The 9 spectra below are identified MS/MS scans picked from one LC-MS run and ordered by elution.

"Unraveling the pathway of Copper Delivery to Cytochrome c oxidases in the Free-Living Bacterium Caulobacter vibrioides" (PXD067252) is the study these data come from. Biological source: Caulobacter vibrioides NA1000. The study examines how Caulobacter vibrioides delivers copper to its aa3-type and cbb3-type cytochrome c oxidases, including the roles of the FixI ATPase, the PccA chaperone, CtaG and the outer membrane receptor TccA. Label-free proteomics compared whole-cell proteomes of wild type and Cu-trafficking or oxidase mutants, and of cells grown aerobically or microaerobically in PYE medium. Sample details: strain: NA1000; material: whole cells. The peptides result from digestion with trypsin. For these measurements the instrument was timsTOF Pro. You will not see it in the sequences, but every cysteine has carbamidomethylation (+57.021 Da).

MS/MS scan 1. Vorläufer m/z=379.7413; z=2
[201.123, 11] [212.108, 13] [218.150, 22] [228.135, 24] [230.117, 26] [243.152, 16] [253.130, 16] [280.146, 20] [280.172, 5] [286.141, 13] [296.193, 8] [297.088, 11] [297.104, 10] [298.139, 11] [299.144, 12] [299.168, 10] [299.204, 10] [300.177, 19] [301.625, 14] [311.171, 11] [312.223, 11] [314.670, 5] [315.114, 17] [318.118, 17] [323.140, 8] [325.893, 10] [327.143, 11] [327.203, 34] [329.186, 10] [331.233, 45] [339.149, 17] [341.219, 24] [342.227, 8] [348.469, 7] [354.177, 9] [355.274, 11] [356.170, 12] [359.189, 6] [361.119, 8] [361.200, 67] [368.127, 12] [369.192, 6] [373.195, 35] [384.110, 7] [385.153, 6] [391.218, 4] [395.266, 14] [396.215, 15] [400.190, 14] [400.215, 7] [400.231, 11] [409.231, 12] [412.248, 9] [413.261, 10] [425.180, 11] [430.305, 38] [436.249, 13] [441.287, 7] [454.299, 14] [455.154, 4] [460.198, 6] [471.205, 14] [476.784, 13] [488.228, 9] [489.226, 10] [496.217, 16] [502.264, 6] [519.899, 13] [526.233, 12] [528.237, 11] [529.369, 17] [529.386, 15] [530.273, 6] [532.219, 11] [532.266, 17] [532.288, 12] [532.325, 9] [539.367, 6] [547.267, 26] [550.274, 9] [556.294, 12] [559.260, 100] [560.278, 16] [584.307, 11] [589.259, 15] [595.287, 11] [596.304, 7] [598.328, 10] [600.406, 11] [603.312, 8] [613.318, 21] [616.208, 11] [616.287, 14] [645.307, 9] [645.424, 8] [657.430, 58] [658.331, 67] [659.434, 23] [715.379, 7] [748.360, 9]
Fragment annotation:
218.150,y2 +AK
331.233,y3 +L
430.305,y4 +V
529.369,y5 +V
600.406,y6 +A
657.430,y7 +G
230.117,b3 +TGA
329.186,b4 +V
201.123,y2-NH3
311.171,b4-H2O
Rank 1: TGAVVLAK
Assignment confidence: confident, 99%
Other candidates: none
Formula: C34H63N9O10
Stretches of unproven order: A7-K8

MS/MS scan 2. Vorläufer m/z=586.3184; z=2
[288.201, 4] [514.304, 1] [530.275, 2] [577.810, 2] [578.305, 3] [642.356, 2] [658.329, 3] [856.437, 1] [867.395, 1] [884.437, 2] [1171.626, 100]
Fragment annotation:
288.201,y2 +LR
514.304,y4 +PE
642.356,y5 +Q
530.275,b4
658.329,b5 +Q
884.437,b7 +PE
867.395,b7-NH3
856.437,a7
577.810,precursor-NH3²⁺
1171.626,precursor
Rank 1: RMIEQPELR
Assignment confidence: probable, 90%
Other candidates: none
Formula: C49H86N16O15S
Stretches of unproven order: R1-E4, P6-E7, L8-R9

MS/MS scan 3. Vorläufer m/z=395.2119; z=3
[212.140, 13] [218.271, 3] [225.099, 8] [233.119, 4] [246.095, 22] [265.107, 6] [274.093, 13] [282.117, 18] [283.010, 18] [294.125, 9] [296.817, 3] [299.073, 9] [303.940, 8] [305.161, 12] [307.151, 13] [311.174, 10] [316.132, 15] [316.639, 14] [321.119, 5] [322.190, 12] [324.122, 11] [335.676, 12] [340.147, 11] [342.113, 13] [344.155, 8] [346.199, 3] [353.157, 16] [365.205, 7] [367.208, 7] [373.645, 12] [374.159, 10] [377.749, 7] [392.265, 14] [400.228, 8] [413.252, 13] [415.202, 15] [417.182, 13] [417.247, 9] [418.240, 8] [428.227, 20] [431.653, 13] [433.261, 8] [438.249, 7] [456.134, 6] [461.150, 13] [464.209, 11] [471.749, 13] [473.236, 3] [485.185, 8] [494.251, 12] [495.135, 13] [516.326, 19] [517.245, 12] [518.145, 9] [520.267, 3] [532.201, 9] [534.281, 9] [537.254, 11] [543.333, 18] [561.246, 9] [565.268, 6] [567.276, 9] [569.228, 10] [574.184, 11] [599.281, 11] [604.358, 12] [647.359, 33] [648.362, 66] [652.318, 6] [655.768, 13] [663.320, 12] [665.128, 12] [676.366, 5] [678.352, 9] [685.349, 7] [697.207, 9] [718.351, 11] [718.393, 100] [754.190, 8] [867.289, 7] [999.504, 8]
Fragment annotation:
417.247,y3 +IER
647.359,y5 +MV
718.393,y6 +A
428.227,y7²⁺ +H
471.749,y8²⁺ +S
999.504,y9 +G
311.174,b4-H2O
Rank 1: ALGSHAMVIER
Assignment confidence: confident, 99%
Other candidates: none
Formula: C50H86N16O15S
Stretches of unproven order: A1-L2, M7-V8, I9-R11

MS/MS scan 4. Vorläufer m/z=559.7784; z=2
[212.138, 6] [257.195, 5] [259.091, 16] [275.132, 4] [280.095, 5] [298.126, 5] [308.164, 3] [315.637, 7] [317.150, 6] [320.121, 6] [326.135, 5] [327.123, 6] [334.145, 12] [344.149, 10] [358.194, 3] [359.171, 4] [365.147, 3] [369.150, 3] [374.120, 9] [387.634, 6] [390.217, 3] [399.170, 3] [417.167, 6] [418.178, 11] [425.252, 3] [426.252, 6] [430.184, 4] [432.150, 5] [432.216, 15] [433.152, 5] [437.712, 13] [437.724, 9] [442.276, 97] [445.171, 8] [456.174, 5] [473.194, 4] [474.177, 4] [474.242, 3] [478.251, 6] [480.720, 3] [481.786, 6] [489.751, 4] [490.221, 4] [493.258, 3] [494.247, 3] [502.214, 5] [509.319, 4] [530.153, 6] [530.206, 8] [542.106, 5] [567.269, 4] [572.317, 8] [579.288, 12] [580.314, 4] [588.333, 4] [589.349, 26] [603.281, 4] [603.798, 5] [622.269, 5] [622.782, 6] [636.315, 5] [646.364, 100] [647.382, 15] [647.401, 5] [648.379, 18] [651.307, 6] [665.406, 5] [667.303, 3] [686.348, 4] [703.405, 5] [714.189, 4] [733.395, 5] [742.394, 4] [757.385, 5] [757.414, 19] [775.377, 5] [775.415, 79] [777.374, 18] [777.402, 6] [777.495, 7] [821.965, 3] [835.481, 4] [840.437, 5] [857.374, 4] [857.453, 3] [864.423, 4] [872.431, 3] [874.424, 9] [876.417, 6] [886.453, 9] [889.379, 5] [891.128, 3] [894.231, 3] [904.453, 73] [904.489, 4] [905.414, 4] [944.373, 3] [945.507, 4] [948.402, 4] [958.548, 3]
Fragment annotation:
442.276,y4
589.349,y5 +F
646.364,y6 +G
775.415,y7 +E
904.453,y8 +E
344.149,b3 +DVE
473.194,b4 +E
530.206,b5 +G
425.252,y4-NH3
572.317,y5-NH3
757.385,y7-H2O
886.453,y8-H2O
493.258,y9-H2O²⁺
326.135,b3-H2O
502.214,a5
259.091,int. EE
Rank 1: DVEEGFPAVR
Assignment confidence: confident, 99%
Other candidates: none
Formula: C49H75N13O17
Stretches of unproven order: D1-V2, P7-R10

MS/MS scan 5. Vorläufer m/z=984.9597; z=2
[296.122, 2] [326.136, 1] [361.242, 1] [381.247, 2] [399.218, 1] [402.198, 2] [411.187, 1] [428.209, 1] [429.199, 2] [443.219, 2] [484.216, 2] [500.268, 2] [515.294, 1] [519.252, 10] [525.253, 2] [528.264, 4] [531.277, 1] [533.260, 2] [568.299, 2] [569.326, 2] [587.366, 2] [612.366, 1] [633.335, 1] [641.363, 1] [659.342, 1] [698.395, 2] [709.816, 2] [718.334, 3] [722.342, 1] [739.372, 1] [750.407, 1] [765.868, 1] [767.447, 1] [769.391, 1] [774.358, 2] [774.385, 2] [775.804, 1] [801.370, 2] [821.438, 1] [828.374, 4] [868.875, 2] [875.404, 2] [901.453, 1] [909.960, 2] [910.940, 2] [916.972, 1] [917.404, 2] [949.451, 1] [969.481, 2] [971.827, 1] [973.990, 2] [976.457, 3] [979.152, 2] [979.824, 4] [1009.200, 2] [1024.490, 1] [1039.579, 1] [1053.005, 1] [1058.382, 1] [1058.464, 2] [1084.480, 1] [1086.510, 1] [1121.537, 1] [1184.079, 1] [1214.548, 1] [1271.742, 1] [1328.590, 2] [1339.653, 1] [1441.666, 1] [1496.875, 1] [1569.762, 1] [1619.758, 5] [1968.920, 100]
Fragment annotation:
519.252,y5
769.391,y7 +HL
969.481,y9 +AE
1084.480,y10 +D
1328.590,y12 +DE
1441.666,y13 +L
828.374,y15²⁺ +DV
949.451,y17²⁺ +LE
429.199,b4
528.264,b5 +V
641.363,b6 +L
411.187,b4-H2O
976.457,precursor-NH3²⁺
1968.920,precursor
Rank 1: ALEDVLDEDAEHLGASER
Assignment confidence: probable, 90%
Other candidates: none
Formula: C81H129N23O34
Stretches of unproven order: L2-E3, D7-E8, A10-E11, H12-L13, G14-R18

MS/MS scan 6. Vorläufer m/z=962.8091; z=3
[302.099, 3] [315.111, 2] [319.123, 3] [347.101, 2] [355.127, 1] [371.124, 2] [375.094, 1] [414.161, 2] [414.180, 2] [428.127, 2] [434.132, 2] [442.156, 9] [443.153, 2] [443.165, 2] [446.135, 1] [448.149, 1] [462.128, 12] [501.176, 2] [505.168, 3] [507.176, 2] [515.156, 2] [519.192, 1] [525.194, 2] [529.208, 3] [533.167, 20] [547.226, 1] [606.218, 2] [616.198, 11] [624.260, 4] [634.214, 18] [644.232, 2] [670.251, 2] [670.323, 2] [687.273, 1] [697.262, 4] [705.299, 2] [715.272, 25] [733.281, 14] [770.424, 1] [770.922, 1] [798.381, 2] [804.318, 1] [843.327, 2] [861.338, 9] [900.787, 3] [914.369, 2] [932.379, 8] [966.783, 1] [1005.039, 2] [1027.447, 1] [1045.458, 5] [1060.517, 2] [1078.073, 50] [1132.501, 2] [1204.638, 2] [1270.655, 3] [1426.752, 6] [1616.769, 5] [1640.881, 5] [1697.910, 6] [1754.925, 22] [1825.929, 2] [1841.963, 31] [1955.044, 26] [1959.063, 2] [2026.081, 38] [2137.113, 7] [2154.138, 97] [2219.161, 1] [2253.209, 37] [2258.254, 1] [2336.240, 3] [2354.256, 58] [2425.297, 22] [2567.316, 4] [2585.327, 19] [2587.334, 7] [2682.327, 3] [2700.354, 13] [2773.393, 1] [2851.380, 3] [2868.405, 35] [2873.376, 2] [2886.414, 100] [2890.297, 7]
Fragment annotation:
670.323,y5
798.381,y6 +Q
1060.517,y8 +YV
1270.655,y10 +PI
1426.752,y11 +R
770.424,y12²⁺ +I
1640.881,y13 +T
1697.910,y14 +G
1754.925,y15 +G
1841.963,y16 +S
1955.044,y17 +L
2026.081,y18 +A
2154.138,y19 +Q
2253.209,y20 +V
2354.256,y21 +T
2425.297,y22 +A
2585.327,y23 +C
2700.354,y24 +D
900.787,y24³⁺
302.099,b3 +DAD
462.128,b4 +C
533.167,b5 +A
634.214,b6 +T
733.281,b7 +V
861.338,b8 +Q
932.379,b9 +A
1045.458,b10 +L
1132.501,b11 +S
1616.769,b16
1005.039,y18-NH3²⁺
2137.113,y19-NH3
2336.240,y21-H2O
1204.638,y22-NH3²⁺
2567.316,y23-H2O
2682.327,y24-H2O
515.156,b5-H2O
616.198,b6-H2O
715.272,b7-H2O
843.327,b8-H2O
914.369,b9-H2O
1027.447,b10-H2O
434.132,a4
505.168,a5
606.218,a6
2886.414,precursor
347.101,int. ADC
448.149,int. DCAT
770.922,y12²⁺ iso1
Rank 1: DADCATVQALSGGTIRPIYVQSCYLK
Assignment confidence: confident, 99%
Other candidates: none
Formula: C124H200N34O41S2
Stretches of unproven order: D1-A2, P17-I18, Y19-V20, S22-K26

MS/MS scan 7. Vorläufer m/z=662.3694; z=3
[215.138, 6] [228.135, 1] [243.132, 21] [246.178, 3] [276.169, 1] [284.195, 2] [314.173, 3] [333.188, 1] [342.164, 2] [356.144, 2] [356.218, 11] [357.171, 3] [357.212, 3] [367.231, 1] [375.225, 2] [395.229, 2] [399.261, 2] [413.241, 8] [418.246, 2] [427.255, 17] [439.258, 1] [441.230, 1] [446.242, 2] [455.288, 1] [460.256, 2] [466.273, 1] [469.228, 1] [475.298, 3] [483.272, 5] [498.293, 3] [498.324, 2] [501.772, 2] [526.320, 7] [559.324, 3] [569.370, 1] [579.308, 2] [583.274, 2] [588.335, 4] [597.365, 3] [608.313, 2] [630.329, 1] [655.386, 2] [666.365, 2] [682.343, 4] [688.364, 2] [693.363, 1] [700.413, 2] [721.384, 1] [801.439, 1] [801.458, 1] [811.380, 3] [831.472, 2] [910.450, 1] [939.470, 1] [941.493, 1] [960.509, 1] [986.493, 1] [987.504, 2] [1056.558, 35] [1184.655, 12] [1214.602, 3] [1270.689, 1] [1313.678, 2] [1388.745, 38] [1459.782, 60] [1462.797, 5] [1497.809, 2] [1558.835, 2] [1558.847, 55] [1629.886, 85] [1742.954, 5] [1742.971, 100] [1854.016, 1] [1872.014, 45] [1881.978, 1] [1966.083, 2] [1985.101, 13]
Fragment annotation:
246.178,y2 +VK
375.225,y3 +E
588.335,y5 +NV
1056.558,y9
1184.655,y10 +K
666.365,y11²⁺ +F
1388.745,y12 +G
1459.782,y13 +A
1558.847,y14 +V
1629.886,y15 +A
1742.971,y16 +I
1872.014,y17 +E
243.132,b2 +IE
356.218,b3 +I
427.255,b4 +A
526.320,b5 +V
597.365,b6 +A
801.458,b8 +GF
357.212,y3-H2O
941.493,y8-H2O
721.384,y13-H2O²⁺
1854.016,y17-H2O
215.138,a2
399.261,a4
569.370,a6
1985.101,precursor
228.135,int. LN
276.169,int. FK
284.195,int. IAV
314.173,int. EIA
356.144,int. PEE
413.241,int. EIAV
469.228,int. PEEL
583.274,int. PEELN
682.343,int. PEELNV
Rank 1: IEIAVAGFKPEELNVEVK
Assignment confidence: confident, 99%
Other candidates: none
Formula: C91H149N21O28
Stretches of unproven order: P10-L13, N14-V15, V17-K18

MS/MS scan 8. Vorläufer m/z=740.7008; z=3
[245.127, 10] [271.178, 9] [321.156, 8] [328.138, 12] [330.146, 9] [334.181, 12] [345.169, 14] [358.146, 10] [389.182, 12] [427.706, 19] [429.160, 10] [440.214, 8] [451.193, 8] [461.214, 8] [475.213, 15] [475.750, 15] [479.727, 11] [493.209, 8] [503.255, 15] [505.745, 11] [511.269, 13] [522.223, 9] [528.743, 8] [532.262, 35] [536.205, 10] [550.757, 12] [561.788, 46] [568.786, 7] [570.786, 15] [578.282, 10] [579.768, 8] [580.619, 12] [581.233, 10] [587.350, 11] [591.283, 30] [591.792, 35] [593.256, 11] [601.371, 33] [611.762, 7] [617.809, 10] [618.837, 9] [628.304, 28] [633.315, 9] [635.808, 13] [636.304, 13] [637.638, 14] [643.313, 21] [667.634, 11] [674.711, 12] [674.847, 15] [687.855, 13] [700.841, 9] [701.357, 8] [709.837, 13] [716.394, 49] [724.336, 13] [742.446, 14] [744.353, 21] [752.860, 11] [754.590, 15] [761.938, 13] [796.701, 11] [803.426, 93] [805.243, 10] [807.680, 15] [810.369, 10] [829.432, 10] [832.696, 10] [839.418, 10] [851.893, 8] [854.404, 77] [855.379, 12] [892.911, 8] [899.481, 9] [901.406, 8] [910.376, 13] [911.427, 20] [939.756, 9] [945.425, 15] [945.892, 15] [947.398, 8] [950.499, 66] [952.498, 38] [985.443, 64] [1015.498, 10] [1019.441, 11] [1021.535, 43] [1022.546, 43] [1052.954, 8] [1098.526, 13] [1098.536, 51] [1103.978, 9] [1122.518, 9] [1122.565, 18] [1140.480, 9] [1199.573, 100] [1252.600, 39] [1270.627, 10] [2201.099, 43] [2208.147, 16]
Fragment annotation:
601.371,y5
716.394,y6 +D
803.426,y7 +S
950.499,y8 +F
475.750,y8²⁺
1021.535,y9 +A
511.269,y9²⁺
1122.565,y10 +T
561.788,y10²⁺
628.304,b6
854.404,b8 +PE
427.706,b8²⁺
985.443,b9 +M
1098.526,b10 +L
1199.573,b11 +T
1270.627,b12 +A
635.808,b12²⁺
752.860,b14²⁺ +FS
810.369,b15²⁺ +D
271.178,y2-NH3
674.847,y12-H2O²⁺
591.283,b11-H2O²⁺
1252.600,b12-H2O
744.353,b14-NH3²⁺
901.406,b17-H2O²⁺
358.146,int. PEM
643.313,int. PEMLTA
1022.546,y9 iso1
Rank 1: DRPASTPEMLTAFSDEALLR
Assignment confidence: probable, 90%
Other candidates: none
Formula: C95H154N26O33S
Stretches of unproven order: D1-T6, P7-E8, E16-R20

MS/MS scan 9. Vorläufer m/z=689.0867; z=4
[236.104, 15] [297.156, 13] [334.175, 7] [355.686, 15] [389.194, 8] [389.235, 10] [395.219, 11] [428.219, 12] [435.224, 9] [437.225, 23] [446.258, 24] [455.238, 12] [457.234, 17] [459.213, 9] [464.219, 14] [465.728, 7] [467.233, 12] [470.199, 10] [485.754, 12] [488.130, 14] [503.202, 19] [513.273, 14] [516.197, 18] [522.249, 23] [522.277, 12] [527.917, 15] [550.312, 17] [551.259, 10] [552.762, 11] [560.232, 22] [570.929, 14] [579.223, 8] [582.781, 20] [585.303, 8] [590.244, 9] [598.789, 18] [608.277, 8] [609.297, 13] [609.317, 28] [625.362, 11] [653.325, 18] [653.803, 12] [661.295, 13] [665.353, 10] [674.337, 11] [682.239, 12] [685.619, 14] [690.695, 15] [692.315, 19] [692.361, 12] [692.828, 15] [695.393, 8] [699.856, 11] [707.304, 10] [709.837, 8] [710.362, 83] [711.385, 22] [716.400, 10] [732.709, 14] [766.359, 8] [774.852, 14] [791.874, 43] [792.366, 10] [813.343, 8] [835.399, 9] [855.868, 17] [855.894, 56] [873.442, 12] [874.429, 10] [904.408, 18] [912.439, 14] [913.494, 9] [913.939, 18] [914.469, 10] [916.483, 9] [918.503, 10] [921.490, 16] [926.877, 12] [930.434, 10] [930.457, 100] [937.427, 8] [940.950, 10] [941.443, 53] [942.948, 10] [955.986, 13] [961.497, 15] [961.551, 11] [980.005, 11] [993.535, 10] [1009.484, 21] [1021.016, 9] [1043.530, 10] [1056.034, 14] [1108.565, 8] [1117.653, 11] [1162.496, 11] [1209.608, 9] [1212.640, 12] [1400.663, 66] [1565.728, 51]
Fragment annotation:
389.235,y3 +ELK
446.258,y4 +G
609.317,y5 +Y
710.362,y6 +T
355.686,y6²⁺
873.442,y7 +Y
437.225,y7²⁺
930.457,y8 +G
465.728,y8²⁺
1043.530,y9 +L
522.277,y9²⁺
503.202,b5
707.304,b7 +FG
552.762,b10²⁺ +FIH
709.837,b13²⁺ +NLS
527.917,b14³⁺ +Y
855.894,b15²⁺ +E
570.929,b15³⁺
912.439,b16²⁺ +L
940.950,b17²⁺ +G
692.361,y6-H2O
428.219,y7-H2O²⁺
513.273,y9-H2O²⁺
1400.663,b13-H2O
334.175,int. LGY
435.224,int. LGYT
455.238,int. GFIH
Rank 1: GSKDDFGFIHNLSYELGYTYGELK
Assignment confidence: confident, 99%
Other candidates: none
Formula: C127H181N29O40
Stretches of unproven order: G1-D5, F6-G7, F8-H10, N11-S13, E22-K24